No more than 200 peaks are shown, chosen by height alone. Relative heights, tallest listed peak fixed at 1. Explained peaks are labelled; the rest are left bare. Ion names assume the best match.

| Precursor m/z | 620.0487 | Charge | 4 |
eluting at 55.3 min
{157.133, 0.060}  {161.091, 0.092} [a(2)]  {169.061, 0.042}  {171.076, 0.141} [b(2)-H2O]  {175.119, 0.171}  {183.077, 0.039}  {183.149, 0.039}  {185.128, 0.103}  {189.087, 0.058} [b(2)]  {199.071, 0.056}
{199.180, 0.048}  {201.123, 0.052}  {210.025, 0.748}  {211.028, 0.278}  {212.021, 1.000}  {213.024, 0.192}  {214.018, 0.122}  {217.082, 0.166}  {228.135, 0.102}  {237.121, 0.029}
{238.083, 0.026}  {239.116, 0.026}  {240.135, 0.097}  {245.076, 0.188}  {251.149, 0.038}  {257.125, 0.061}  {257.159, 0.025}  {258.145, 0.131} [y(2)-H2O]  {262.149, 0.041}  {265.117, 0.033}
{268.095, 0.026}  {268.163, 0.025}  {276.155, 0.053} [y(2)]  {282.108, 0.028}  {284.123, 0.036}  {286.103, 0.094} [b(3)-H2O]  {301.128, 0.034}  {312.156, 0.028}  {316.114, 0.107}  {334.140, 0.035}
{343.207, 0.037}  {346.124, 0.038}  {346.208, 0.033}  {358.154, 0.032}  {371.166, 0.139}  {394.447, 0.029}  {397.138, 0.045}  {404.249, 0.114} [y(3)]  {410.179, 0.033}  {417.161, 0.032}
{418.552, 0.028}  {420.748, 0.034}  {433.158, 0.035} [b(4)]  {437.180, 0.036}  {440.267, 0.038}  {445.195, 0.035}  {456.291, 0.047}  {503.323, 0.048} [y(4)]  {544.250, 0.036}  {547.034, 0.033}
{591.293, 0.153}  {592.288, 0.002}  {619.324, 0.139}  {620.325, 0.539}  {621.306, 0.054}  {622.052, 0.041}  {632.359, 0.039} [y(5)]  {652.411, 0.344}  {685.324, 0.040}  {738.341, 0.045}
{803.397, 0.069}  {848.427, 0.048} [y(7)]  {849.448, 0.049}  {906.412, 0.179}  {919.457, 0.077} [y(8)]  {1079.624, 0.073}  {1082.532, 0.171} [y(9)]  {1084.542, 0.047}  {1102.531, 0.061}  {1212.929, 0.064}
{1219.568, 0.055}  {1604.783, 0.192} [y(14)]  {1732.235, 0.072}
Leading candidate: STDEAGQALLNTGHYASEEVKEK
Probability: 90%
Modifications: none
Monoisotopic mass: 2476.1718 Da
Intensity explained: 16%
Bond coverage: 10 of 22
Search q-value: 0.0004
Precursor neutral mass: 2476.166 Da

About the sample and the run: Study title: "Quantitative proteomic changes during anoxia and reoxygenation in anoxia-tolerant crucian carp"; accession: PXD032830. Sample details: organism: Carassius carassius. The proteins were cleaved with trypsin. Which instrument? Q Exactive.